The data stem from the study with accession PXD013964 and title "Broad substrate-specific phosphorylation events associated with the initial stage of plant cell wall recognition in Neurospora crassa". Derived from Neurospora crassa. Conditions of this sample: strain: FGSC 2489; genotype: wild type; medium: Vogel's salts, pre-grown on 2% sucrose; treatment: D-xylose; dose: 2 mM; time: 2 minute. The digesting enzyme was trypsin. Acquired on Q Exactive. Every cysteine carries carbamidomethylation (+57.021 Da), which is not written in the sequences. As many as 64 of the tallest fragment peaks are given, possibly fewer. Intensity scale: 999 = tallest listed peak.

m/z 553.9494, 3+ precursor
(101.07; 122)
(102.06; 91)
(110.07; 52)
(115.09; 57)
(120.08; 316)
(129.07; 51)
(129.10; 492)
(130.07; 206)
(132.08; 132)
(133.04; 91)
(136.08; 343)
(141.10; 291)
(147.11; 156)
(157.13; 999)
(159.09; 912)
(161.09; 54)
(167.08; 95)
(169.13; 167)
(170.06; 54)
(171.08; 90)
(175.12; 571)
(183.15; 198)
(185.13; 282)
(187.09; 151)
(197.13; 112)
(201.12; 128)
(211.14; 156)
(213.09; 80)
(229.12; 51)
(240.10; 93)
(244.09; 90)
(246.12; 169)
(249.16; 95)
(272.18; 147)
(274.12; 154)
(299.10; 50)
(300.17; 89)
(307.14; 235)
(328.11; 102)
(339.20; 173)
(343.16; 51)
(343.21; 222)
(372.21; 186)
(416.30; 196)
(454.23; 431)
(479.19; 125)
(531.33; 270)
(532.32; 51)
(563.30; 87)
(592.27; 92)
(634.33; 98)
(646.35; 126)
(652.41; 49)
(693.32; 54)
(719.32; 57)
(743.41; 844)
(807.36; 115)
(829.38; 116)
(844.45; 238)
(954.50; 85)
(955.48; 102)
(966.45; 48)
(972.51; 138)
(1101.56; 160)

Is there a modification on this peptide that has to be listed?
No, none.

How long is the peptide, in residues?
The peptide has 14 residues.

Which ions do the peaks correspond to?
101.07	Imm-Q
102.06	Imm-E
157.13	a2
159.09	Imm-W
175.12	y1
185.13	b2
201.12	internal-DL-CO
213.09	internal-PD
229.12	internal-DL
246.12	internal-SW-CO
274.12	internal-SW
328.11	internal-PDD
372.21	y6++
416.30	y3
531.33	y4
646.35	y5
743.41	y6
844.45	y7
954.50	y8-H2O
955.48	y8-NH3
972.51	y8
1101.56	y9

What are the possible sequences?
ALTSWEQTPDDLKR
Match probability: 0.99
Close rivals: -

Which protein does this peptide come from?
Small ribosomal subunit protein mS35 (rsm24, Q1K5Z0), residues 87 to 100.